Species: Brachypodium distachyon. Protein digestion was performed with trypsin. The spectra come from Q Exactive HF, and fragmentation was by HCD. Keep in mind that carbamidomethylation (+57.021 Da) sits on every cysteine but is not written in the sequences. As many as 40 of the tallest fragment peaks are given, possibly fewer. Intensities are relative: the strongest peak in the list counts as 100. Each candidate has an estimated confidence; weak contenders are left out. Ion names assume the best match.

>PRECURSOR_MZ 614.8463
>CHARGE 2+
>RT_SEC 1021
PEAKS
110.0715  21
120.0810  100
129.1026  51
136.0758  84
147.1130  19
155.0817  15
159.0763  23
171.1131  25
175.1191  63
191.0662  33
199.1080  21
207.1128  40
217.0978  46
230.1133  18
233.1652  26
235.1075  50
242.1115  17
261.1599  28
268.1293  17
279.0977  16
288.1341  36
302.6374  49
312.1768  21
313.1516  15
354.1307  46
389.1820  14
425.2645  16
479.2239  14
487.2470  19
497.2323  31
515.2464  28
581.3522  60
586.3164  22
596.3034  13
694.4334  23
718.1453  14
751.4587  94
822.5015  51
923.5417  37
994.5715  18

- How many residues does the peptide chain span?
  A total of 12 residues.

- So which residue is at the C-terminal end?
  It is arginine (R).

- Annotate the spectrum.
  - 110.0715: immonium H
- 120.0810: immonium F
- 159.0763: int. SA
- 171.1131: int. GL
- 175.1191: y1
- 207.1128: a2
- 217.0978: b2-H2O
- 230.1133: int. TAG
- 235.1075: b2
- 288.1341: b3-H2O
- 312.1768: y2
- 389.1820: b4-H2O
- 425.2645: y3
- 581.3522: y5
- 694.4334: y6
- 751.4587: y7
- 822.5015: y8
- 923.5417: y9
- 994.5715: y10

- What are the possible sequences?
  FSATAGLGVIHR [99%]

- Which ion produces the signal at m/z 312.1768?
  At m/z 312.1768: y2, corresponding to the last 2 residues (HR), charge 1+.

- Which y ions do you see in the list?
  y1, y2, y3, y5, y6, y7, y8, y9 and y10.

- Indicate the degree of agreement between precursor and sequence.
  The deviation from the calculated m/z of 614.8435 is +4.6 ppm.